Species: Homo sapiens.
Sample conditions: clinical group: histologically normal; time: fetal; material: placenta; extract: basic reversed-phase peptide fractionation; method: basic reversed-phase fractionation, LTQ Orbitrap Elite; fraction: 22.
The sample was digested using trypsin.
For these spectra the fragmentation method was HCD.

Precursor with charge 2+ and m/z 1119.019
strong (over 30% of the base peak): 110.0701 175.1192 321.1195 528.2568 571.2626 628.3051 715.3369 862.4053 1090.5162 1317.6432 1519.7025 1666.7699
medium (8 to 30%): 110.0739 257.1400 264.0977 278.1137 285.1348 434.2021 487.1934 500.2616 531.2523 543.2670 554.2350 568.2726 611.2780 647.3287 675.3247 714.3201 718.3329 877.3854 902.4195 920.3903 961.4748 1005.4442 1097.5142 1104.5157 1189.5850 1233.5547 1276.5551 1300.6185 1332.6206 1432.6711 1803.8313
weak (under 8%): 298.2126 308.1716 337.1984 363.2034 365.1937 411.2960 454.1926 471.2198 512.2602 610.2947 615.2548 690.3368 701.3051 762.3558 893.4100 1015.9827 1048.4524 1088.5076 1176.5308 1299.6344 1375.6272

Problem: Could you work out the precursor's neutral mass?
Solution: The expression (m/z − 1.00728) × 2 evaluates to 2236.023 Da.

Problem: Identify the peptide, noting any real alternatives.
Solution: (+43.01)-YGGLHFSDQVEVFSPPGSDR, 99%

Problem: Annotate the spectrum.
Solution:
110.0701 → immonium H
175.1192 → y1+
257.1400 → int(HF-CO)
264.0977 → b2+
285.1348 → int(HF)
308.1716 → int(GLH)
321.1195 → b3+
365.1937 → int(GGLH)
434.2021 → b4+
454.1926 → int(PPGSD)
487.1934 → int(HFSD)
531.2523 → y5+
543.2670 → a5+
571.2626 → b5+
610.2947 → y6-H2O+
611.2780 → y6-NH3+
628.3051 → y6+
690.3368 → a6+
715.3369 → y7+
718.3329 → b6+
862.4053 → y8+
893.4100 → b16-H2O++
902.4195 → b16++
920.3903 → b8+
961.4748 → y9+
1015.9827 → y19++
1048.4524 → b9+
1090.5162 → y10+
1189.5850 → y11+
1276.5551 → b11+
1299.6344 → y12-H2O+
1300.6185 → y12-NH3+
1317.6432 → y12+
1375.6272 → b12+
1432.6711 → y13+
1519.7025 → y14+
1666.7699 → y15+
1803.8313 → b16+